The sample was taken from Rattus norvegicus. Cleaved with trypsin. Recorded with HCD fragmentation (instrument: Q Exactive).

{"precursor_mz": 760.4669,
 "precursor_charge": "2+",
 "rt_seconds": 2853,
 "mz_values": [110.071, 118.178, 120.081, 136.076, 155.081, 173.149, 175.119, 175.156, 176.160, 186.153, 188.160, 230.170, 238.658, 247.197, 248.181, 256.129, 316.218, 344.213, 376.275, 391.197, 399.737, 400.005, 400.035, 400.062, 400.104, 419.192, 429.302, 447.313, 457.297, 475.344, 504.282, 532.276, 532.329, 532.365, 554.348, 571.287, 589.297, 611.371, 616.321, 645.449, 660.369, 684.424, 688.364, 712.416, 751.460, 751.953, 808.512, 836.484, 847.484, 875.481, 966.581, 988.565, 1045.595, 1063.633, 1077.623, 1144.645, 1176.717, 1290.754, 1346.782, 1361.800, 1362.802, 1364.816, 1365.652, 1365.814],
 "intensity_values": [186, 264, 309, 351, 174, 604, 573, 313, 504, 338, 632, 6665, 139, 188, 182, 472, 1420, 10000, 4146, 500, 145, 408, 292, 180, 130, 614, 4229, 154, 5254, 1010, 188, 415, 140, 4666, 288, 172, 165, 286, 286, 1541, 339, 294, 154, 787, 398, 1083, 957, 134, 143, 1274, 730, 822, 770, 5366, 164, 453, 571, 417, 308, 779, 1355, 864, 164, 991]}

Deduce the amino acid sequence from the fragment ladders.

With m/z 760.4669 and charge 2+, the precursor has a neutral mass of 1518.919 Da.

y ladder (C-terminus first), start = water + proton (19.018):
y1 376.275: +357.257 = K(+229.16)
y2 475.344: +99.069 = V
y3 532.365: +57.021 = G
y4 645.449: +113.084 = L/I
y5 808.512: +163.063 = Y
y7 966.581: +158.069 = tentatively A + S, or G + T, order unknown
y8 1063.633: +97.052 = P
y9 1176.717: +113.084 = L/I
Between the last y ion and the whole peptide (MH+): 343.21 = N with the terminal +229.16

b ladder, starting at 1.007 for a proton, read from the N-terminus:
b1 344.213: +343.206 = N with the terminal +229.16
b2 457.297: +113.084 = L/I
b3 554.348: +97.051 = P
b4 611.371: +57.023 = G
b5 712.416: +101.045 = T
b6 875.481: +163.065 = Y
b7 988.565: +113.084 = L/I
b8 1045.595: +57.030 = G
b9 1144.645: +99.050 = V
From the last b ion to the whole peptide (MH+ - H2O): 357.27 = K(+229.16)

The matching sequence is (tmt)-NLPGTYIGVK(tmt), which has a calculated mass of 1518.918 Da. The steps do not tell L from I, so the letters chosen there are not shown by the ladders.

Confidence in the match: 0.99
Marked peaks: y1 = 376.275, y2 = 475.344, y3 = 532.365, y4 = 645.449, y5 = 808.512, y7 = 966.581, y8 = 1063.633, y9 = 1176.717, b1 = 344.213, b2 = 457.297, b3 = 554.348, b4 = 611.371, b5 = 712.416, b6 = 875.481, b7 = 988.565, b8 = 1045.595, b9 = 1144.645, a1 = 316.218, a2 = 429.302, a5 = 684.424, a6 = 847.484, p-H2O(2+) = 751.460, p-NH3(2+) = 751.953, int. PG = 155.081, int. PGT = 256.129, int. PGTY = 419.192, int. PGTYI = 532.276, int. PGTYIG = 589.297, immonium Y = 136.076, tag ion = 230.170